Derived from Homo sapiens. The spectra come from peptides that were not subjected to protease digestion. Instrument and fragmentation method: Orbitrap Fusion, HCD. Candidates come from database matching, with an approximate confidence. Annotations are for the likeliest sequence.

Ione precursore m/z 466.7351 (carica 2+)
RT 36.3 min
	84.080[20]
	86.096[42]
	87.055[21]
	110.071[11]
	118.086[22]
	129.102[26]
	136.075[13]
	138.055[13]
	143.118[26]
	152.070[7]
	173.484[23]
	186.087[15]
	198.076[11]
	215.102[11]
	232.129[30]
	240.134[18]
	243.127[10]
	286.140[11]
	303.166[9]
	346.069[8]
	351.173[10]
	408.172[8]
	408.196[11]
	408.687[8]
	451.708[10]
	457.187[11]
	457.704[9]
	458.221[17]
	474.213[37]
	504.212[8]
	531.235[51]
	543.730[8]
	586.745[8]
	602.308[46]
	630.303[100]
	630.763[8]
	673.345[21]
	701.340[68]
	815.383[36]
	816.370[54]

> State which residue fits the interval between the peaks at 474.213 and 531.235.
Peak-to-peak difference 57.022; matches glycine (G), residue mass 57.021.

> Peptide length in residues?
A total of 9 residues.

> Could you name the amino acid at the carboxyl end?
Valine, written V.

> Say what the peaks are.
118.086  y1
232.129  y2
303.166  y3
474.213  b4
531.235  b5
630.303  b6
701.340  b7
351.173  b7^2
815.383  b8
408.196  b8^2
215.102  y2-NH3
286.140  y3-NH3
457.187  b4-NH3
602.308  a6
673.345  a7
458.221  p-NH3^2
186.087  int. AN
87.055  Imm-N

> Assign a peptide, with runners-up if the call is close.
RMADGVANV (99%)

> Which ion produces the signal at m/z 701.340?
m/z 701.340 represents b7, namely the first 7 residues (RMADGVA), charge 1+.

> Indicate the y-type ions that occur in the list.
y1, y2 and y3.

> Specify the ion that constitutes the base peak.
m/z: 630.303 | Ion: b6 | Description: the first 6 residues (RMADGV), charge 1+

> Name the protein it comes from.
Cytosolic 5'-nucleotidase 3A (NT5C3A, Q9H0P0), residues 283 to 291.